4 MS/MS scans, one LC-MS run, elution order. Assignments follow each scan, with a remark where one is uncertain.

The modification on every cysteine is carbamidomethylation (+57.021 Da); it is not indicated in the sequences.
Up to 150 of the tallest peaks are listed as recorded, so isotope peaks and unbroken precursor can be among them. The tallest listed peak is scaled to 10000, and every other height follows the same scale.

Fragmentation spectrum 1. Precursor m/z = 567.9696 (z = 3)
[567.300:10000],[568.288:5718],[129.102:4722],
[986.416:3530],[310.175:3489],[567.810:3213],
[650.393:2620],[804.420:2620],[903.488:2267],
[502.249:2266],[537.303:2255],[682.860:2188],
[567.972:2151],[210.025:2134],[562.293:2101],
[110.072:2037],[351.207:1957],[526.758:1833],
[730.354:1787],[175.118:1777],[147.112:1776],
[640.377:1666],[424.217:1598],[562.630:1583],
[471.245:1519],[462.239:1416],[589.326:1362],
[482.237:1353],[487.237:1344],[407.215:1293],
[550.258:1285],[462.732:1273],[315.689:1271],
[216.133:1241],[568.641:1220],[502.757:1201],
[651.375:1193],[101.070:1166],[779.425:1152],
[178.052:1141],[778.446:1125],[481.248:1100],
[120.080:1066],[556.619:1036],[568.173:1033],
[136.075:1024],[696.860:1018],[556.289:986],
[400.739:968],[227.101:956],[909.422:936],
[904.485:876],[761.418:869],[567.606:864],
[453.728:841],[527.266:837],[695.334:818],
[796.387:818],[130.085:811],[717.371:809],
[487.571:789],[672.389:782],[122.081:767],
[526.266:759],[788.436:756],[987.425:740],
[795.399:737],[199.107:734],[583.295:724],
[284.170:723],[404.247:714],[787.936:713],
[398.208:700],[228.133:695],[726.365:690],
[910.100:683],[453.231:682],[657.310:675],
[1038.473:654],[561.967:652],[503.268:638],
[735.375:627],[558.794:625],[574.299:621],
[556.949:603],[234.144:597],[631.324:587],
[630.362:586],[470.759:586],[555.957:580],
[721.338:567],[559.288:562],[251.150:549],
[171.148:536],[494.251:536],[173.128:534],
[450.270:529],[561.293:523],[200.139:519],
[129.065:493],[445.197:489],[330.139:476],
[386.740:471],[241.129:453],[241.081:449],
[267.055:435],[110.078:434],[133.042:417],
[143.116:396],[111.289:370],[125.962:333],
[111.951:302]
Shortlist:
* SKQHLGGSQQ(deam)LLNYK [0.60]
* SKQHLGGSQ(deam)QLLNYK [0.35]
These differ only in where the modification sits.
Protein: Semenogelin-2 (SEMG2, Q02383)
Taxon: Homo sapiens
Observed mass: 1700.887 Da
Interpreted peaks, assuming the first: y1-H2O = 129.102, y2 = 310.175, y5 = 650.393, y4 = 537.303, p-NH3 3+ = 562.293, imm. H = 110.072, b10 2+ = 526.758, y1 = 147.112, y3 = 424.217, p-NH3 3+ M+1 = 562.630, b9 2+ = 462.239, b2 = 216.133, imm. Q = 101.070, y6 = 779.425, b4 = 481.248, imm. Y = 136.075, b13 2+ = 696.860, b9-NH3 2+ = 453.728, y1-NH3 = 130.085, y9 2+ = 526.266, b8 = 795.399, b2-NH3 = 199.107, b11 2+ = 583.295, b8 2+ = 398.208, internal LGG = 228.133, b9-H2O 2+ = 453.231, p-H2O 3+ = 561.967, y13-NH3 2+ = 735.375, b11-H2O 2+ = 574.299, b12-NH3 2+ = 631.324, internal GGSQ = 330.139, b4 2+ = 241.129

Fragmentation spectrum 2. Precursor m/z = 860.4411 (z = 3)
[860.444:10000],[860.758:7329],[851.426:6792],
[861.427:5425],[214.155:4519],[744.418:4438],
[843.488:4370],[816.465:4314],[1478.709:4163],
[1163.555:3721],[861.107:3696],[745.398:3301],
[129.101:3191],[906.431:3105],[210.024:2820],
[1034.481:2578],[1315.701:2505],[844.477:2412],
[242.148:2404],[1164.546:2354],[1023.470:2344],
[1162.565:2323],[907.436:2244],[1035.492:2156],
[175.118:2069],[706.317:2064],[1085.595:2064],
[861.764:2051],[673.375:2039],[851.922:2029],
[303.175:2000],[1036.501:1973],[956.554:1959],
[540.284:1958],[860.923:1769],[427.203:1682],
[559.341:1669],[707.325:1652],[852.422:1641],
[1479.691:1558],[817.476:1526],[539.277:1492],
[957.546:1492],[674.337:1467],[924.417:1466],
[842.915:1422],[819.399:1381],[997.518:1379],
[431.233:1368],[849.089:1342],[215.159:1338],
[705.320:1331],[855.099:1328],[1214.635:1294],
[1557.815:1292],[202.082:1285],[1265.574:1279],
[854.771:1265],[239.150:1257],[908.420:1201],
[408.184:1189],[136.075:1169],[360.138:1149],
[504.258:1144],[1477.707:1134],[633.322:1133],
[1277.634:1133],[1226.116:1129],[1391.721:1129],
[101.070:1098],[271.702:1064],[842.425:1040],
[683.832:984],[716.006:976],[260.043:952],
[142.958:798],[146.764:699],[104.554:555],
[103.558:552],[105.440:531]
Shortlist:
* KQGGSQ(deam)SSYVLQTEELVANKQQR [0.35]
* KQ(deam)GGSQSSYVLQTEELVANKQQR [0.25]
* KQGGSQSSYVLQ(deam)TEELVANKQQR [0.20]
These differ only in where the modification sits.
Observed mass: 2578.301 Da
Interpreted peaks, assuming the first: p 3+ = 860.444, y6 = 744.418, y7 = 843.488, y11 = 1315.701, b10 = 1023.470, y1 = 175.118, y9 = 1085.595, y5 = 673.375, y2 = 303.175, y8 = 956.554, y4 = 559.341, b13-H2O 2+ = 674.337, b9 = 924.417, y3 = 431.233, p-NH3 3+ M+1 = 855.099, y10 = 1214.635, internal GGS = 202.082, p-NH3 3+ = 854.771, b2-H2O = 239.150, imm. Y = 136.075, internal TEE = 360.138, b14-NH3 = 1477.707, y22 2+ = 1226.116, imm. Q = 101.070

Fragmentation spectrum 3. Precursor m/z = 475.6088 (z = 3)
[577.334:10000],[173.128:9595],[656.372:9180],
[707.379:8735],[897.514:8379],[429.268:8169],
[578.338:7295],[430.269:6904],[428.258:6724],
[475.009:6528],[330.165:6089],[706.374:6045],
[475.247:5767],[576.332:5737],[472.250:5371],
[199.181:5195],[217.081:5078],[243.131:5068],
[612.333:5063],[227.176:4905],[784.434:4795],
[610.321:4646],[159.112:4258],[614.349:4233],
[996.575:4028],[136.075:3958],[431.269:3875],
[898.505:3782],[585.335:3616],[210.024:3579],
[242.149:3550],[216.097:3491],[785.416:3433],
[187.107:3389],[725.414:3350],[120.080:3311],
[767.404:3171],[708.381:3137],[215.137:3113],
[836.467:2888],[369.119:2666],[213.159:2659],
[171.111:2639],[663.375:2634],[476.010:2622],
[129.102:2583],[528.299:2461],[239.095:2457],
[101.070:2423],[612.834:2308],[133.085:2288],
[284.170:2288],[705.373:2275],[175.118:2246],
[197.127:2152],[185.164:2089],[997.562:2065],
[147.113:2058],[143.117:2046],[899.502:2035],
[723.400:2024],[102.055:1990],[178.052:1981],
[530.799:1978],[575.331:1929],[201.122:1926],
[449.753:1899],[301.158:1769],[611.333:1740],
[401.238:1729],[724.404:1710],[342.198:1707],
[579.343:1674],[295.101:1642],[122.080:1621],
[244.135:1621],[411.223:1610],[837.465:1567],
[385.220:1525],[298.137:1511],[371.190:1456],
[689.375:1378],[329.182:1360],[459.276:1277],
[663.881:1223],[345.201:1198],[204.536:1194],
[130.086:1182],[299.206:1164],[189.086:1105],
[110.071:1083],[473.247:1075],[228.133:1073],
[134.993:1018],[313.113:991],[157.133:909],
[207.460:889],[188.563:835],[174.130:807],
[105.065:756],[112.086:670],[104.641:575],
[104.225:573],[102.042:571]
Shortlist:
* VSQLVLQ(deam)AISTHK [0.55]
* VSQ(deam)LVLQAISTHK [0.35]
These differ only in where the modification sits.
Protein: Testis-specific H1 histone (H1-7, Q75WM6)
Taxon: Homo sapiens
Observed mass: 1423.805 Da
Interpreted peaks, assuming the first: y6 = 656.372, y4 = 472.250, a2 = 159.112, y8 = 898.505, y5 = 585.335, y7 = 785.416, b2 = 187.107, y7-H2O = 767.404, y12 2+ = 663.375, y1-H2O = 129.102, imm. Q = 101.070, y2 = 284.170, y9 = 997.562, y1 = 147.113, y8 M+1 = 899.502, y8 2+ = 449.753, b4-NH3 = 411.223, y3 = 385.220, b3-NH3 = 298.137, internal SQL = 329.182, y12 2+ M+1 = 663.881, y1-NH3 = 130.086, imm. H = 110.071

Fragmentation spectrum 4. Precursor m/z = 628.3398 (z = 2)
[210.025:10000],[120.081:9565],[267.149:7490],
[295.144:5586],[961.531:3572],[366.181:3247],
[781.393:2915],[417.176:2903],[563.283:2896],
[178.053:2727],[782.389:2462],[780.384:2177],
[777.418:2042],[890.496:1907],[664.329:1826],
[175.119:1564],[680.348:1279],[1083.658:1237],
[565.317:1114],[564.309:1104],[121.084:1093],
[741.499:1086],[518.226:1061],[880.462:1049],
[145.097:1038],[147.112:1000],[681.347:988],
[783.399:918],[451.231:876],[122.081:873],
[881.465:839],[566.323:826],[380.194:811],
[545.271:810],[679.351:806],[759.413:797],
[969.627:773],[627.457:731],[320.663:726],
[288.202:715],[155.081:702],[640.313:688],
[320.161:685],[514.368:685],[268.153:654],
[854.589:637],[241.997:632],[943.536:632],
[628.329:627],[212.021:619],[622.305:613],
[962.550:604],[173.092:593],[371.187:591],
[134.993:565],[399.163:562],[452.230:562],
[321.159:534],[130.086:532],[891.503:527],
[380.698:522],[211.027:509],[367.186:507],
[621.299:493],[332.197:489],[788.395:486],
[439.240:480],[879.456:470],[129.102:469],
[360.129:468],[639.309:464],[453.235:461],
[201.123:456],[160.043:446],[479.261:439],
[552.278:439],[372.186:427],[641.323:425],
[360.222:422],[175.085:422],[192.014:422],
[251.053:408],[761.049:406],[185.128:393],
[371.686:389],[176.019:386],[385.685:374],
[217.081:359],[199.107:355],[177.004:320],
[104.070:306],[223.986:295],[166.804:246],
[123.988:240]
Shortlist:
* FFALLTPTW(diox)K [0.85]
PTMs: dioxidation on W9
Molecular formula: C63H90N12O15
Share of listed intensity explained: 45%
Protein: Acrosin-binding protein (ACRBP, Q8NEB7)
Taxon: Homo sapiens
Observed mass: 1254.665 Da
Interpreted peaks: imm. F = 120.081, a2 = 267.149, b2 = 295.144, y8 = 961.531, b3 = 366.181, internal PTW(diox) = 417.176, y4 = 563.283, y6 = 777.418, y7 = 890.496, y5 = 664.329, imm. F M+1 = 121.084, internal TPTW(diox) = 518.226, y1 = 147.112, y4-H2O = 545.271, a2 M+1 = 268.153, internal PTW(diox)-H2O = 399.163, y1-NH3 = 130.086, y7 M+1 = 891.503, b3 M+1 = 367.186, internal FAL = 332.197, y1-H2O = 129.102, b4 = 479.261, internal AL = 185.128, internal TP = 199.107

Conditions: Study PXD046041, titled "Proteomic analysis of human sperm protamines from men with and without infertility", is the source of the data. Derived from Homo sapiens. Conditions of this sample: material: sperm; extract: acid-extracted protamines, gel bands of protamine 1 and 2. The enzyme used for digestion was trypsin. Tandem mass spectra were obtained on Orbitrap Fusion Lumos.